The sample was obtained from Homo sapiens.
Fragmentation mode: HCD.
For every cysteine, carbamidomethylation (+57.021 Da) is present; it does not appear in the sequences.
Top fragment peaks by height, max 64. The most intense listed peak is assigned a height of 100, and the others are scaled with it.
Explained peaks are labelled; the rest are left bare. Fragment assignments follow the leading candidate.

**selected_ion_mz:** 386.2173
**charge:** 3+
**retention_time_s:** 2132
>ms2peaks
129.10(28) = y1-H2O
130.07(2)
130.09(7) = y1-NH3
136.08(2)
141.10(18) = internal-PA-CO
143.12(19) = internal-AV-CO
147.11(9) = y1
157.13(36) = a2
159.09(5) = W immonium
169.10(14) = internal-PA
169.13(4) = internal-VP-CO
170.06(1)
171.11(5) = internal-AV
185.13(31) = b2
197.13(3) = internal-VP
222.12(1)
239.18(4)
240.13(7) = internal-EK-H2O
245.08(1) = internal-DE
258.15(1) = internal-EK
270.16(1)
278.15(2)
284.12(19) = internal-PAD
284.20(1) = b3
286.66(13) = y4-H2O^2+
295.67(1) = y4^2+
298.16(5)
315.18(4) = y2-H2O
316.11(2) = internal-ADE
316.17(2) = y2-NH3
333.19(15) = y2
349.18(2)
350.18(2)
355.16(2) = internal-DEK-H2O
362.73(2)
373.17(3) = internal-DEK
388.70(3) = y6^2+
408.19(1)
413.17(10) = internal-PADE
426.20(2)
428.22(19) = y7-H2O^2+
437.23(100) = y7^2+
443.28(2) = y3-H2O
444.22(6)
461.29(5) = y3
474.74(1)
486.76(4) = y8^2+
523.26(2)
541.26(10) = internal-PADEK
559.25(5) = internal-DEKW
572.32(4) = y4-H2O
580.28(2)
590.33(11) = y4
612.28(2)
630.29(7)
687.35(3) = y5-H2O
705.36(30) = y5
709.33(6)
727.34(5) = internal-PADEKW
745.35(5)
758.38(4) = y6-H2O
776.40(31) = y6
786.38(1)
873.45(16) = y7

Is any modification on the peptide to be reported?
No modification to report.

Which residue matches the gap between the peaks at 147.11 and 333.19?
The difference is 186.08, which corresponds to tryptophan (W), residue mass 186.08.

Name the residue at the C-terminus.
K, that is, lysine.

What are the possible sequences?
LAVPADEKWK
Posterior probability: 0.99

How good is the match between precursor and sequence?
The expected m/z is 386.2169, making the error +1.1 ppm.